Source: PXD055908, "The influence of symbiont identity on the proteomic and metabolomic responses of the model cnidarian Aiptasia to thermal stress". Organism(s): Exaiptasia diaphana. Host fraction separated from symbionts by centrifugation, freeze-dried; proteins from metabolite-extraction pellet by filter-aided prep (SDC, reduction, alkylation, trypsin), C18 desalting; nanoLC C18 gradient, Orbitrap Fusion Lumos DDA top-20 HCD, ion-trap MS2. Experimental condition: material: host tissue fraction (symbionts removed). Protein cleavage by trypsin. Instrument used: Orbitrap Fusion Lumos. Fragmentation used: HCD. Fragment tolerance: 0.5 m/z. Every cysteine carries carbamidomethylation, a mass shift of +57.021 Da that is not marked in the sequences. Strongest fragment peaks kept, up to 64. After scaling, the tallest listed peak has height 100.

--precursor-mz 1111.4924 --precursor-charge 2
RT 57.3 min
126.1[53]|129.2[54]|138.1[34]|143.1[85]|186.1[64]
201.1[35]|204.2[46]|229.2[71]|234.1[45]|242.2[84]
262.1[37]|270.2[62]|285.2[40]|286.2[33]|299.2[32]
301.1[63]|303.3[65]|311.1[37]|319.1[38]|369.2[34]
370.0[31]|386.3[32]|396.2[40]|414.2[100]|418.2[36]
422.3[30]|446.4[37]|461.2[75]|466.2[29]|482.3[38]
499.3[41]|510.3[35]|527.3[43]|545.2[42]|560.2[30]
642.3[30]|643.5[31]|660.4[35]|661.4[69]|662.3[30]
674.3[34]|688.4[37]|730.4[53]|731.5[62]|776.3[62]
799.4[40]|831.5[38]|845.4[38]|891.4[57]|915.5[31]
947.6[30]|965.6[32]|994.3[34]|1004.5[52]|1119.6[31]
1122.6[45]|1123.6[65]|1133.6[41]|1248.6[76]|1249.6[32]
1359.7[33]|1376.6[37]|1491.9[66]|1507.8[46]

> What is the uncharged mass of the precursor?
Applying (m/z − 1.00728) × 2 yields 2220.970 Da.

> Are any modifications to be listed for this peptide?
None to report.

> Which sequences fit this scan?
LDGQISTMQDELDDAENEAK [99%]

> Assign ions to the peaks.
129.2: y1-H2O
201.1: a2
229.2: b2
414.2: b4
461.2: y4
510.3: b5-NH3
527.3: b5
661.4: y6
662.3: y6 isotope
776.3: y7
891.4: y8
1004.5: y9
1133.6: y10
1248.6: y11
1249.6: y11 isotope
1376.6: y12
1507.8: y13

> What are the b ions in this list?
b2, b4 and b5.

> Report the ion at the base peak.
The ion at m/z 414.2 is b4, corresponding to the first 4 residues (LDGQ), charge 1+.

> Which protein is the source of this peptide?
Myosin heavy chain (A0A913XA98), residues 1716 to 1735; number of other genes with the same peptide: 1.

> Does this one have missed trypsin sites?
Zero missed sites.